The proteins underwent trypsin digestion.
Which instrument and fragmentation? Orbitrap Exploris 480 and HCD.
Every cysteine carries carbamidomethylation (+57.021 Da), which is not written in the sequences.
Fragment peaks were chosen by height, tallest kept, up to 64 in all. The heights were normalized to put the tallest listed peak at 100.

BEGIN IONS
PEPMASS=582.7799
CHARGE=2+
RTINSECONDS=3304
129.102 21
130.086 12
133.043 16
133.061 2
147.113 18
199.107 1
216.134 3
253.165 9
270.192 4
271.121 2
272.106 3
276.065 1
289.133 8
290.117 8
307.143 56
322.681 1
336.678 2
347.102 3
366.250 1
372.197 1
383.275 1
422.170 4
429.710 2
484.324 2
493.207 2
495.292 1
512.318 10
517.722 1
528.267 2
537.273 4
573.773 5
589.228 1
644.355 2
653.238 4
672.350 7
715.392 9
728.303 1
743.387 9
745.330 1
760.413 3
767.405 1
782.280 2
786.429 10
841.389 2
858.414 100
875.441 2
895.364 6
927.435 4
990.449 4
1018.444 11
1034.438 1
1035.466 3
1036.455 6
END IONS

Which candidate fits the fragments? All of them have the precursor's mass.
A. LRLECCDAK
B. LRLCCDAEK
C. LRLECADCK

C
Matches (b and y ions) = 11 for A, 6 for B and 17 for C.

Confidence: near certain
Fragment matches: 858.414 (b7+) | 307.143 (y2+) | 129.102 (y1-H2O+) | 147.113 (y1+) | 133.043 (C(cam) immonium) | 130.086 (y1-NH3+) | 1018.444 (b8+) | 512.318 (b4+) | 253.165 (b2-NH3+) | 743.387 (b6+) | 715.392 (a6+) | 290.117 (y2-NH3+) | 289.133 (y2-H2O+) | 672.350 (b5+) | 895.364 (y7+) | 573.773 (p-H2O++) | 653.238 (y5+) | 990.449 (a8+) | 270.192 (b2+) | 422.170 (y3+) | 347.102 (internal CAD) | 782.280 (y6+) | 429.710 (b7++) | 841.389 (b7-NH3+) | 336.678 (b5++) | 493.207 (y4+) | 484.324 (a4+) | 644.355 (a5+) | 366.250 (b3-NH3+) | 1034.438 (y8-NH3+) | 276.065 (internal DC) | 495.292 (b4-NH3+) | 383.275 (b3+) | 372.197 (b6++) | 517.722 (y8-NH3++)